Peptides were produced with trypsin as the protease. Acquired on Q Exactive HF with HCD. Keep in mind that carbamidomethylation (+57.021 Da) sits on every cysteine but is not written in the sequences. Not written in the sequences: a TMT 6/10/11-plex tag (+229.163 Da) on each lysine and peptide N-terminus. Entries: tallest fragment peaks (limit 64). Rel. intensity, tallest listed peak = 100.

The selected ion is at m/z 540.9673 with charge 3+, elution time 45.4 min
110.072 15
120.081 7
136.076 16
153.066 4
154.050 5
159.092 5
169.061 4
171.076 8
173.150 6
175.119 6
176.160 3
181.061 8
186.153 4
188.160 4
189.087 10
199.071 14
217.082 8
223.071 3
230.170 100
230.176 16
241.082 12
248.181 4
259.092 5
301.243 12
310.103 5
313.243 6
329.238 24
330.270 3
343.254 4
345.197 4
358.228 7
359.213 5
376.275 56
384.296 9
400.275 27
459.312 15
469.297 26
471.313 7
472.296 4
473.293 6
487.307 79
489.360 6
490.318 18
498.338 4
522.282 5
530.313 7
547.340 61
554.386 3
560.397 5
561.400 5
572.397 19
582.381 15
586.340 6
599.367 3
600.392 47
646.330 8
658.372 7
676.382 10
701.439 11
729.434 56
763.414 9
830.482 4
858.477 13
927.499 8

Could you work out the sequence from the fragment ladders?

The precursor is at m/z 540.9673, its charge is 3+, and its neutral mass is 1619.880 Da.

y series (read from the C-terminus; start 19.018, water plus a proton):
y1 376.275: +357.257 = K(+229.16)
y2 490.318: +114.043 = N
y3 547.340: +57.022 = G
y4 676.382: +129.042 = E
y5 763.414: +87.032 = S
From: last y ion; to: whole peptide (MH+); difference: 857.47 = a stretch of undetermined residues

The b series is read from the N-terminus and starts from a proton (1.007):
b1 329.238: +328.231 = V with the terminal +229.16
b2 400.275: +71.037 = A
b3 487.307: +87.032 = S
b4 600.392: +113.085 = L/I
b5 729.434: +129.042 = E
b6 858.477: +129.043 = E

The matched sequence, VASLEESEGNK, has a theoretical mass of 1619.877 Da. Caveat: nothing in these steps tells L from I.

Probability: 99%
Matched peaks: 376.275 = y1 | 490.318 = y2 | 547.340 = y3 | 676.382 = y4 | 763.414 = y5 | 329.238 = b1 | 400.275 = b2 | 487.307 = b3 | 600.392 = b4 | 729.434 = b5 | 858.477 = b6 | 473.293 = y2-17 | 530.313 = y3-17 | 658.372 = y4-18 | 469.297 = b3-18 | 582.381 = b4-18 | 927.499 = b7-18 | 301.243 = a1 | 459.312 = a3 | 572.397 = a4 | 701.439 = a5 | 830.482 = a6 | 189.087 = int(ES-28) | 199.071 = int(ES-18) | 217.082 = int(ES) | 241.082 = int(EE-18) | 259.092 = int(EE) | 230.170 = intact tag